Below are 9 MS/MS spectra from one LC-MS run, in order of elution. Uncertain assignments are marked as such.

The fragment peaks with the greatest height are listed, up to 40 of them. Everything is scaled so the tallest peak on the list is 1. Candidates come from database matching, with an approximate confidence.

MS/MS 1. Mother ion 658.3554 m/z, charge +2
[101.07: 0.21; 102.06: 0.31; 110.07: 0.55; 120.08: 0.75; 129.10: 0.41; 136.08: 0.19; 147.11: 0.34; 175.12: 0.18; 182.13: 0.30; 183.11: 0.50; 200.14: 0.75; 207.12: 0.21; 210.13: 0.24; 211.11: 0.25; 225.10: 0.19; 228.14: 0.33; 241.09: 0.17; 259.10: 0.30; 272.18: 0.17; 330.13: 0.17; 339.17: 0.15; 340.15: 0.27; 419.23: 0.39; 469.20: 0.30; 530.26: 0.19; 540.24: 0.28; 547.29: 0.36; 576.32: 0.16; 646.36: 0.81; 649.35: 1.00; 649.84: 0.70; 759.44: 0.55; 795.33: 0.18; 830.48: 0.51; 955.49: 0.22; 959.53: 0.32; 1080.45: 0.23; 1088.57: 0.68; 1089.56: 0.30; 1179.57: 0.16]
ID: QVEEAIVQSGQK - 0.99
Modifications: none; Calculated mass: 1314.6779 Da; Intensity explained: 70%; Backbone bonds with an ion: 8 of 11; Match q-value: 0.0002; Protein match: Guanine nucleotide-binding protein-like 3 (GNL3, Q9BVP2); Precursor neutral mass: 1314.696 Da; Termini: one end was not made by the enzyme
Explained peaks: 101.07 (a1), 102.06 (E immonium), 129.10 (y1-H2O), 147.11 (y1), 200.14 (a2), 210.13 (b2-H2O), 211.11 (b2-NH3), 228.14 (b2), 241.09 (EE-H2O internal), 259.10 (EE internal), 330.13 (EEA internal), 339.17 (b3-H2O), 340.15 (b3-NH3), 419.23 (y4), 469.20 (b4-NH3), 530.26 (y5-NH3), 540.24 (b5-NH3), 547.29 (y5), 646.36 (y6), 649.35 (precursor-H2O²⁺), 649.84 (precursor-NH3²⁺), 759.44 (y7), 830.48 (y8), 959.53 (y9), 1088.57 (y10)

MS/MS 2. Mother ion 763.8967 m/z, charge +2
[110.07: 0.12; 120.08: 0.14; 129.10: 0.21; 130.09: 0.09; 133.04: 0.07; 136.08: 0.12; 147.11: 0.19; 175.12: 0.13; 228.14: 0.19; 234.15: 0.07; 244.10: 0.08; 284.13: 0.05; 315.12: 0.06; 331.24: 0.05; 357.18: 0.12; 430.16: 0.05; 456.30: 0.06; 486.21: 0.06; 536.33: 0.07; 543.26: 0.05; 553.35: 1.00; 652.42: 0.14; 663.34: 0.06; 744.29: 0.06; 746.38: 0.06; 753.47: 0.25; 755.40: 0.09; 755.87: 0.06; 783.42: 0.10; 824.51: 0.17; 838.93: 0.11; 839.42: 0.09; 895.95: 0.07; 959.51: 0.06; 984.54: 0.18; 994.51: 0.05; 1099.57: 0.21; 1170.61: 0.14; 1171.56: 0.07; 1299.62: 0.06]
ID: LNEADC[Carbamidomethyl]ATVPPAIR - 0.99
Modifications: carbamidomethylation on C6; Calculated mass: 1525.7559 Da; Intensity explained: 58%; Backbone bonds with an ion: 10 of 13; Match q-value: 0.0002; Protein match: Succinate dehydrogenase [ubiquinone] flavoprotein subunit, mitochondrial (SDHA, P31040); Precursor neutral mass: 1525.779 Da; Termini: one end was not made by the enzyme
Explained peaks: 133.04 (C(cam) immonium), 175.12 (y1), 228.14 (b2), 244.10 (NE internal), 357.18 (b3), 430.16 (NEAD internal), 456.30 (y4), 536.33 (y5-NH3), 543.26 (b5), 553.35 (y5), 652.42 (y6), 753.47 (y7), 824.51 (y8), 984.54 (y9), 1099.57 (y10), 1170.61 (y11)

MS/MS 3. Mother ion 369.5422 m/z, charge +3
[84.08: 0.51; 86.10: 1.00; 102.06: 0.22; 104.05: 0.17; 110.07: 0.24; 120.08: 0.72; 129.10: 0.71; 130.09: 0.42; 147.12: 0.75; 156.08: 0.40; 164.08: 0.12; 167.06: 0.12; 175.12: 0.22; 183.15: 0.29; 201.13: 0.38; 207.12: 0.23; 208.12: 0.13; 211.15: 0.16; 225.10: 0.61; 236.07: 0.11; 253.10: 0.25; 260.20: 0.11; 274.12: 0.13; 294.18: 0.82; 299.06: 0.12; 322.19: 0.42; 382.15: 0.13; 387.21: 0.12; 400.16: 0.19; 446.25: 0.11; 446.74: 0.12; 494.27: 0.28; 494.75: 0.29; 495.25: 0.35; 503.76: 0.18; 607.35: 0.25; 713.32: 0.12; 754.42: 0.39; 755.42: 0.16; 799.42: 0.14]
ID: PPIWHLTDK - 0.25
Precursor neutral mass: 1105.605 Da
Explained peaks: 84.08 (K-NH3 immonium), 86.10 (L/I immonium), 110.07 (H immonium), 129.10 (y1-H2O), 130.09 (y1-NH3), 147.12 (y1), 494.27 (b4), 799.42 (y6)

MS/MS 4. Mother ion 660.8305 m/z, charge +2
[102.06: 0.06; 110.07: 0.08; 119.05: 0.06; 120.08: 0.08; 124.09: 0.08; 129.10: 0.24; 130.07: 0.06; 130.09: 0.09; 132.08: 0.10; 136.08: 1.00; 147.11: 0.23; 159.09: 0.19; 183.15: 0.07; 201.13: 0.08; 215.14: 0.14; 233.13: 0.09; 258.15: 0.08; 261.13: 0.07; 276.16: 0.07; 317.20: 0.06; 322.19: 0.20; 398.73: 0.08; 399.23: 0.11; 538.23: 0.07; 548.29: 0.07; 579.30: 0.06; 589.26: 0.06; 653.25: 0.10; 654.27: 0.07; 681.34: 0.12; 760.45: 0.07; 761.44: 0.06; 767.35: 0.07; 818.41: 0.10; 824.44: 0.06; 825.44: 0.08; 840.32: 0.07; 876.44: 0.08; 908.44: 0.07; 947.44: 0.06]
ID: YPLEHPFDFR - 0.99
Modifications: none; Calculated mass: 1319.6299 Da; Intensity explained: 42%; Backbone bonds with an ion: 6 of 9; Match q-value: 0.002; Protein match: Sphingosine-1-phosphate lyase 1 (SGPL1, O95470); Precursor neutral mass: 1319.646 Da; Termini: one end was not made by the enzyme
Explained peaks: 102.06 (E immonium), 110.07 (H immonium), 120.08 (F immonium), 136.08 (Y immonium), 233.13 (a2), 261.13 (b2), 322.19 (y2), 579.30 (y9²⁺), 681.34 (y5), 818.41 (y6), 947.44 (y7)

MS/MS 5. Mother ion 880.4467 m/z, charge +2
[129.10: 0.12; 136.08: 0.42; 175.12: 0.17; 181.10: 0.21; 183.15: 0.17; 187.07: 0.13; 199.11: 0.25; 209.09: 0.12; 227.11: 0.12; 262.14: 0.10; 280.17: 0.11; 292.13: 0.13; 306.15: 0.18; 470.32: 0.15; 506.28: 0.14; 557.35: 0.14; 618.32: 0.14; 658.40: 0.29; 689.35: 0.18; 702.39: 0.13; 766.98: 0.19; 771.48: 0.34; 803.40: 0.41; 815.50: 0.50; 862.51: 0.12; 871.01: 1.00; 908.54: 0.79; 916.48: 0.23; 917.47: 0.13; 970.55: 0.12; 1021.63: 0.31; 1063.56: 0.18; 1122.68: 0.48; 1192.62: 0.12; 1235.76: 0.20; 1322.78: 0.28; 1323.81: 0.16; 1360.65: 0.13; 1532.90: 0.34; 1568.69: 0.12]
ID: AEAALEEESRQRQSR - 0.25; alternatively ADSTIPKENSPNSFPR - 0.20
More than one sequence is compatible with the scan.
Precursor neutral mass: 1758.879 Da
Explained peaks (best match): 175.12 (y1)

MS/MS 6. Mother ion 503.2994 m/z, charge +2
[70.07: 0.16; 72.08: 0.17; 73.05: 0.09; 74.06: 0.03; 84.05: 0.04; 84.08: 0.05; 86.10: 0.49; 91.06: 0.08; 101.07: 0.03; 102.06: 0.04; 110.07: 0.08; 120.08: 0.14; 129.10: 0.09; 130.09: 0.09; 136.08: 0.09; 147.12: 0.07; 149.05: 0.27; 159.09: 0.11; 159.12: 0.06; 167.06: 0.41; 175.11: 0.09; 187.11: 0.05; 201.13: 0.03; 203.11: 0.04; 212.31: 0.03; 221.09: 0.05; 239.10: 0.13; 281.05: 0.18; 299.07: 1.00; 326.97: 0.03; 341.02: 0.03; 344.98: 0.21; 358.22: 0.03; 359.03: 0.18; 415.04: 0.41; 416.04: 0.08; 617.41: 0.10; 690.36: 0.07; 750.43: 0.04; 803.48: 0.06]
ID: TTWPFIIK - 0.30
Precursor neutral mass: 1004.584 Da
Explained peaks: 70.07 (P immonium), 74.06 (a1), 84.08 (K-NH3 immonium), 86.10 (L/I immonium), 120.08 (F immonium), 129.10 (y1-H2O), 130.09 (y1-NH3), 147.12 (y1), 159.09 (W immonium), 203.11 (b2), 617.41 (y5), 803.48 (y6)

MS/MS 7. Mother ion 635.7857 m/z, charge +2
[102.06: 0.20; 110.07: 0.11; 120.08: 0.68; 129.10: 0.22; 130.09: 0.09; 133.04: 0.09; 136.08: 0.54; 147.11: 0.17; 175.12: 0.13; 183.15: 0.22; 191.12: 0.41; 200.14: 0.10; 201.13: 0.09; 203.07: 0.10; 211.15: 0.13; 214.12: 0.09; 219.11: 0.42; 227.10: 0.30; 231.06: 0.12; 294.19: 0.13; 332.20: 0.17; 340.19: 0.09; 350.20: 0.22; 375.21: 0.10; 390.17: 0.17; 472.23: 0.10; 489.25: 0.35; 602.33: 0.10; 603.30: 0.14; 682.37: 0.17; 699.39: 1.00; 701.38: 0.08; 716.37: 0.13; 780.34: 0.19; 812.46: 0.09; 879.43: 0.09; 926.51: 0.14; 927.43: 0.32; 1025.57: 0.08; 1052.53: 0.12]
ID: DDIFC[Carbamidomethyl]YYFK - 0.70
Precursor neutral mass: 1269.557 Da
Explained peaks: 120.08 (F immonium), 129.10 (y1-H2O), 130.09 (y1-NH3), 133.04 (C(cam) immonium), 136.08 (Y immonium), 147.11 (y1), 203.07 (a2), 231.06 (b2), 294.19 (y2), 780.34 (y5)

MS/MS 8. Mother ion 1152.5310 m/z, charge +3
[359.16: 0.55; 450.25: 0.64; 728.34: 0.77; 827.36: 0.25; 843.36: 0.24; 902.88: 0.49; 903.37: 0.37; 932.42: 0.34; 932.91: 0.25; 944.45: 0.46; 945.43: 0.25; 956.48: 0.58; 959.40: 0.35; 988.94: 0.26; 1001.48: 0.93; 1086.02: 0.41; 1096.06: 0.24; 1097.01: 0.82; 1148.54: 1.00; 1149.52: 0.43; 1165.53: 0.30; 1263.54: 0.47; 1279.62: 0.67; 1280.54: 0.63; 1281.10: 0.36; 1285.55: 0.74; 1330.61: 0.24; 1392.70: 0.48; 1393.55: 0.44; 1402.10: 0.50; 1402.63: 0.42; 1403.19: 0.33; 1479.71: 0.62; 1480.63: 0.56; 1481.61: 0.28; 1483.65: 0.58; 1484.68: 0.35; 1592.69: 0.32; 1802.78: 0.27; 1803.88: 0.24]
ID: none found
Precursor neutral mass: 3454.571 Da

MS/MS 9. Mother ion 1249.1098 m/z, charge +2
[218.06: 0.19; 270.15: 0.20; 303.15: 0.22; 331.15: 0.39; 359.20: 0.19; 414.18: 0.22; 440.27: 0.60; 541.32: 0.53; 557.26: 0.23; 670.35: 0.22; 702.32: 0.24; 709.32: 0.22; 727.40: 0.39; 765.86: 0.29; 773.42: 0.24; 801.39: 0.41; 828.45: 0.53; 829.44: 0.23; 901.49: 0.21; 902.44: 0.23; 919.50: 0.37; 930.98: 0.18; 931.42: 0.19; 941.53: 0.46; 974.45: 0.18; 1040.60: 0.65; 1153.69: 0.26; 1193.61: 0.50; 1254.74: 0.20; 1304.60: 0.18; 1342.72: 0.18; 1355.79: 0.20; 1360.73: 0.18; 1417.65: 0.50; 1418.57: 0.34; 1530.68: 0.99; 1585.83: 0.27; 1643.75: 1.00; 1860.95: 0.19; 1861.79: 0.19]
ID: ADQELLMYSHDNIIC[Carbamidomethyl]GITSVAF - 0.60
Precursor neutral mass: 2496.205 Da
Explained peaks: 331.15 (IC[Carbamidomethyl]G internal), 359.20 (GITS internal), 557.26 (b5), 670.35 (b6), 709.32 (b12²⁺), 765.86 (b13²⁺), 801.39 (b7)

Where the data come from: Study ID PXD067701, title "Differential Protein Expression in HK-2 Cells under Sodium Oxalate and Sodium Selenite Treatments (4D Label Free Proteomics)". Taxon: Homo sapiens. Urea lysis, FASP trypsin digestion; nanoLC (EASY nLC 1200, 30 cm C18, 150 min gradient) on Q Exactive HF-X, data-dependent acquisition, HCD top 60. Sample details: strain: HK-2; material: cells. Peptides were produced with trypsin as the protease. Fragmentation | HCD.